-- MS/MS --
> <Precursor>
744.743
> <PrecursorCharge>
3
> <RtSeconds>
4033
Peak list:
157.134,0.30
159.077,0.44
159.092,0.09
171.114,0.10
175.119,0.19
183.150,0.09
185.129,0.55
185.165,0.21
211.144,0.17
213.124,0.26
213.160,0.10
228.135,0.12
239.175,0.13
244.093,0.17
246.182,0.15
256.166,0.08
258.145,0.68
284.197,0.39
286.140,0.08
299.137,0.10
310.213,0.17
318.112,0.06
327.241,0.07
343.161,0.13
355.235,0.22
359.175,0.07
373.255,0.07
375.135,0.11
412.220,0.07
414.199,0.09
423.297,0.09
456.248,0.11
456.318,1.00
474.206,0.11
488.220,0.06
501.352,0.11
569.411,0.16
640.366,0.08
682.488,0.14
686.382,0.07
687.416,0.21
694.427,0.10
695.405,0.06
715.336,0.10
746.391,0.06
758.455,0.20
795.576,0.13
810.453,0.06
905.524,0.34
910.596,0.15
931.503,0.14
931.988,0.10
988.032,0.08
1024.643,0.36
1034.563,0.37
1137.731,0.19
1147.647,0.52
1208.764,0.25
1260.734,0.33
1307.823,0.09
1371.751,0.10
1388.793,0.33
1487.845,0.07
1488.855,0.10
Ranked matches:
1. SAVIGDAMVQILEFAGEKVVR (prob. 99%)
Elemental formula: C99H166N26O30S; Monoisotopic mass: 2231.1984 Da; Bonds covered: 13 of 20; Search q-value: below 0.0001; Observed mass: 2231.207 Da; Residues the ladder does not order: S1-A2, G5-V9, G16-E17
Labelled peaks: {"y1": 175.12, "y3": 373.26, "y4": 501.35, "y6": 687.42, "y7": 758.46, "y8": 905.52, "y9": 1034.56, "y10": 1147.65, "y11": 1260.73, "y12": 1388.79, "y17 2+": 931.50, "y18 2+": 988.03, "b2": 159.08, "b3": 258.15, "y12-NH3 2+": 686.38, "GDA internal": 244.09, "AVI internal": 284.20, "IGD internal": 286.14, "DAM internal": 318.11, "KVV internal": 327.24, "QIL internal": 355.24, "MVQ internal": 359.18, "GDAM internal": 375.14}

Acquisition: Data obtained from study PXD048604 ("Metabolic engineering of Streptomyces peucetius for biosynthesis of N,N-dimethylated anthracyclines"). The sample was prepared from Streptomyces peucetius subsp. caesius. The proteins were cleaved with trypsin. Mass spectrometer: Q Exactive HF. Fragmentation method: HCD.